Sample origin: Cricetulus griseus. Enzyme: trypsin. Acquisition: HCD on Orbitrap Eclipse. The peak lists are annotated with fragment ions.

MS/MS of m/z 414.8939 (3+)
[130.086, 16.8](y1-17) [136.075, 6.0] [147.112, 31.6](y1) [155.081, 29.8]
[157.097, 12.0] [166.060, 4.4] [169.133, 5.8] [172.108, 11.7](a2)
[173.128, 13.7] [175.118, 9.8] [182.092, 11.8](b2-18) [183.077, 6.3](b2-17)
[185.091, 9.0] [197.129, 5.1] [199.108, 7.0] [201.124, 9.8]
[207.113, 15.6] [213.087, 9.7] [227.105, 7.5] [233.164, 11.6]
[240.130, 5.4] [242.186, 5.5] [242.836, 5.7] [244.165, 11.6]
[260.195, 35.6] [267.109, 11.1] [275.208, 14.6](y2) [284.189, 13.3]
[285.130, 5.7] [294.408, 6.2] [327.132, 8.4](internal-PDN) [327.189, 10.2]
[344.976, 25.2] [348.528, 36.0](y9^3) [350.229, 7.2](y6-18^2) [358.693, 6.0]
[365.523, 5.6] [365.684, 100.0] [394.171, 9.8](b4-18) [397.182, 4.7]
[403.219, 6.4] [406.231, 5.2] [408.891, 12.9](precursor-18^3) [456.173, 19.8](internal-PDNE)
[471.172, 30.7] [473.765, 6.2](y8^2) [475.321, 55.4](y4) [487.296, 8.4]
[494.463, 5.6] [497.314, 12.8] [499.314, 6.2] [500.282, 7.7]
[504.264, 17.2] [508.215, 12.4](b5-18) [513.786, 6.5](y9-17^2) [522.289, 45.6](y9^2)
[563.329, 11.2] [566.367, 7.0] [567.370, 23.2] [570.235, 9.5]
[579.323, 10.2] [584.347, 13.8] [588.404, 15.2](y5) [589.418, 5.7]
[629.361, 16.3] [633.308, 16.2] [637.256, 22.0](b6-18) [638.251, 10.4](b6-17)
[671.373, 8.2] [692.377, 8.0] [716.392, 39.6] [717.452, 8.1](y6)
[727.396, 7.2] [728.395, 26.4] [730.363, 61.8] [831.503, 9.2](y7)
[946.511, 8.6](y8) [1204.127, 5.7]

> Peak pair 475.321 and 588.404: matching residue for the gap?
For a gap of 113.083, the match is leucine or isoleucine (L/I), with residue mass 113.084.

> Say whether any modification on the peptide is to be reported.
Modifications to report: none.

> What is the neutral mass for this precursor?
1241.660 Da, i.e. (m/z − 1.00728) × 3.

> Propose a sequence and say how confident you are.
- QAPDNEISIKK [0.99]
Apparently also in the isolation window: VPEEDLK, 2+, precursor 415.22. Ions: 197.129 -> b2; 260.195 -> y2; 504.264 -> y4; 570.235 -> b5; 633.308 -> y5; 730.363 -> y6